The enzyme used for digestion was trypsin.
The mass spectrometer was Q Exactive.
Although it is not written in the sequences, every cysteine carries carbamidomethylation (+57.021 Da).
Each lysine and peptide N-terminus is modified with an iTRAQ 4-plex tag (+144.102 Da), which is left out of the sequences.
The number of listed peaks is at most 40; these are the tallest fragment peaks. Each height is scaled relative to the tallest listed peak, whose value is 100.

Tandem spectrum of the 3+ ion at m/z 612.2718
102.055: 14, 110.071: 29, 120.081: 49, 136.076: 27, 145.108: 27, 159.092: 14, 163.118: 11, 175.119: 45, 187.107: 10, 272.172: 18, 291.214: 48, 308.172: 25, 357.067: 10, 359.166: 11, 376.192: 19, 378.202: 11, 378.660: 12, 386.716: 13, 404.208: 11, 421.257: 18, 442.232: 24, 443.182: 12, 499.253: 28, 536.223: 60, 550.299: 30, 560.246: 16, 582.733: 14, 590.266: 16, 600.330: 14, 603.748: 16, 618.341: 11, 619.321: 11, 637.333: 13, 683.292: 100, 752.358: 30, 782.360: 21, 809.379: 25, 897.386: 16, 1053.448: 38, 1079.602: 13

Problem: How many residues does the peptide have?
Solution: Its length is 14 residues.

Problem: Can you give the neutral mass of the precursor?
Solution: By the relation M = (m/z − 1.00728) × 3, M is 1833.794 Da.

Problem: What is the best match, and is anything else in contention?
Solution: {"YLESDGEDVFCNSR": "99%"}

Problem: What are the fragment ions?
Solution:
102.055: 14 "E immonium", 110.071: 29 "unassigned", 120.081: 49 "F immonium", 136.076: 27 "Y immonium", 145.108: 27 "cleaved tag", 159.092: 14 "unassigned", 163.118: 11 "unassigned", 175.119: 45 "y1", 187.107: 10 "unassigned", 272.172: 18 "unassigned", 291.214: 48 "unassigned", 308.172: 25 "b1", 357.067: 10 "unassigned", 359.166: 11 "y3-NH3", 376.192: 19 "y3", 378.202: 11 "unassigned", 378.660: 12 "unassigned", 386.716: 13 "unassigned", 404.208: 11 "unassigned", 421.257: 18 "b2", 442.232: 24 "unassigned", 443.182: 12 "unassigned", 499.253: 28 "unassigned", 536.223: 60 "y4", 550.299: 30 "b3", 560.246: 16 "unassigned", 582.733: 14 "unassigned", 590.266: 16 "unassigned", 600.330: 14 "unassigned", 603.748: 16 "unassigned", 618.341: 11 "unassigned", 619.321: 11 "b4-H2O", 637.333: 13 "b4", 683.292: 100 "y5", 752.358: 30 "b5", 782.360: 21 "y6", 809.379: 25 "b6", 897.386: 16 "y7", 1053.448: 38 "b8", 1079.602: 13 "unassigned"

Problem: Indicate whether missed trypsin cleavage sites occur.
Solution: No.

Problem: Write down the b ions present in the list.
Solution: b1, b2, b3, b4, b5, b6 and b8.

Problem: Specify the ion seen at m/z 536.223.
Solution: Assignment for m/z 536.223: y4, i.e. the last 4 residues (CNSR), charge 1+.

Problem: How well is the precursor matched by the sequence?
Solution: Using the theoretical m/z of 612.2727, one obtains an error of -1.4 ppm.